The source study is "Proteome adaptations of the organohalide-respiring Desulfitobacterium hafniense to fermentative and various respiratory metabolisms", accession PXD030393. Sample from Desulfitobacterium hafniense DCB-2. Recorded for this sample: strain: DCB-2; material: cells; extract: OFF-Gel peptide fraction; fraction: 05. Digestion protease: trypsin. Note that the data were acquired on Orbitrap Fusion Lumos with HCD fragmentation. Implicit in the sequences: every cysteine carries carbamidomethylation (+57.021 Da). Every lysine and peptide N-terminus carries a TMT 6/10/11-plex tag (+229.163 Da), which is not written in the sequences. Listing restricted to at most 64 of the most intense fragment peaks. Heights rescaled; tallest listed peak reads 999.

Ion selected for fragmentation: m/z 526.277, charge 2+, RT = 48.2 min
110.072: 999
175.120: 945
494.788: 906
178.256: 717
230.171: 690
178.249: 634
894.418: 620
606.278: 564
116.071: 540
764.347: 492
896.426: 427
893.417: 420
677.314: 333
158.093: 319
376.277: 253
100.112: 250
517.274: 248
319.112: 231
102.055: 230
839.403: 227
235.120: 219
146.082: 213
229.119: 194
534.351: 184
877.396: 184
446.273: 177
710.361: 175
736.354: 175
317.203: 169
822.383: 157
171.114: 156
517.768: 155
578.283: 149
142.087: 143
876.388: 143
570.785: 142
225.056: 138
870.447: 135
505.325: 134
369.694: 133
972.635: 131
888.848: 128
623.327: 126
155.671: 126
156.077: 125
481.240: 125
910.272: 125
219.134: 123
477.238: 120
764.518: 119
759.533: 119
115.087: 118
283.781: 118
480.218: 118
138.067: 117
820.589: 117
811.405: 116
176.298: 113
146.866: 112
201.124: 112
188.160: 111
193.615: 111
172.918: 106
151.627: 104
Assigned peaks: 175.120: y1, 446.273: y4, 317.203: b1, 477.238: b2, 606.278: b3, 677.314: b4, 764.347: b5, 158.093: y1-NH3, 578.283: a3, 736.354: a5, 517.274: prec-H2O²⁺, 102.055: immonium E, 230.171: intact tag
Suggested sequence: SCEASLR, confident
Elemental formula: C39[13C]4H75N12[15N]O15S; Calculated mass: 1050.5331 Da; Matched intensity: 29%; Bond coverage: 6 of 6; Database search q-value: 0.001; Residues whose order the peaks leave open: none